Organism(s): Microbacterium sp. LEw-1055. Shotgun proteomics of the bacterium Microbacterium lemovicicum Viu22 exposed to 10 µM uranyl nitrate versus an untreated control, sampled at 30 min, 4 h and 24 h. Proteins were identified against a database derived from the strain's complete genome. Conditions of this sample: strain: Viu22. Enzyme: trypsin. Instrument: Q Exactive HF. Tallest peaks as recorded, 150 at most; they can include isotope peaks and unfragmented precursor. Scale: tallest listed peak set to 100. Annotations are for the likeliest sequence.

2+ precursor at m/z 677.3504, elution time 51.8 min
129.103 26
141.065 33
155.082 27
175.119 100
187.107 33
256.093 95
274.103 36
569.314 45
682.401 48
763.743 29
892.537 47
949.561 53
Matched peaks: 175.119: y1 +R, 569.314: y5, 682.401: y6 +I, 892.537: y8 +PL, 949.561: y9 +G, 274.103: b3 +GTD, 141.065: b2-H2O, 256.093: b3-H2O, 155.082: internal GP
Shortlist: {"GTDMGPLITGVHR": "confident"}
PTMs: none
Chemical formula: C57H96N18O18S
Precursor mass error: -0.6 ppm
Matched intensity: 85%
Backbone bonds with an ion: 6 of 12
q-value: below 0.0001